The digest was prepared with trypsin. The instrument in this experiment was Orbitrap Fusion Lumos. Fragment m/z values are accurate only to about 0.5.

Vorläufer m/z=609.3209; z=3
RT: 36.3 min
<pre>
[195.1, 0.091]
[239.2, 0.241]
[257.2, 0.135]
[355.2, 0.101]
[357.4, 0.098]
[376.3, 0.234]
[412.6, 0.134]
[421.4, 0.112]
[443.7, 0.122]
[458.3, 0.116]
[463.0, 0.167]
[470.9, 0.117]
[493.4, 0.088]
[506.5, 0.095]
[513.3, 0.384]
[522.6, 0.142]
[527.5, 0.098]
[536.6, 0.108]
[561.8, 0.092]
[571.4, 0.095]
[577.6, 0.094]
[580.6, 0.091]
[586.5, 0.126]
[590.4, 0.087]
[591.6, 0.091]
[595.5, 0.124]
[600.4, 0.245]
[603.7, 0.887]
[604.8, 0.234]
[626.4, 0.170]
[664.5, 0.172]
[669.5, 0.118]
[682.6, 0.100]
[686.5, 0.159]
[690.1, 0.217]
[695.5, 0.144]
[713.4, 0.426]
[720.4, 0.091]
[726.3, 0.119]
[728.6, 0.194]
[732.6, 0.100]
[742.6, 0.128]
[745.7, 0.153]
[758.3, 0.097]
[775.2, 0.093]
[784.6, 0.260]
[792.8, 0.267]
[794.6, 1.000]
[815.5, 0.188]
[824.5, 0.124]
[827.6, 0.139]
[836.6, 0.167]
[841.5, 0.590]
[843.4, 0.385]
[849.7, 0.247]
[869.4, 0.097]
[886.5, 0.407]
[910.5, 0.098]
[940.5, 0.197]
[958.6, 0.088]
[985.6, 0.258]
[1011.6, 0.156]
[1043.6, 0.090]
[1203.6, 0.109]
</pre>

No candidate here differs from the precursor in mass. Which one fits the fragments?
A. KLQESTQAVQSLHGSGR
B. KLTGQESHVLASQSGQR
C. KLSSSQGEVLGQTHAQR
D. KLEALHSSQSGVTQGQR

Which one? A, KLQESTQAVQSLHGSGR.

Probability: 99%
Labelled peaks:
257.2 y5(2+)
357.4 y7(2+)
376.3 y4
421.4 y8(2+)
443.7 b8(2+)
470.9 y9(2+)
493.4 b9(2+)
506.5 y10(2+)
513.3 y5
586.5 b5
603.7 prec-18(3+)
626.4 y6
664.5 y13(2+)
713.4 y7
815.5 b7
841.5 y8
849.7 y16(2+)
886.5 b8
940.5 y9
985.6 b9
1011.6 y10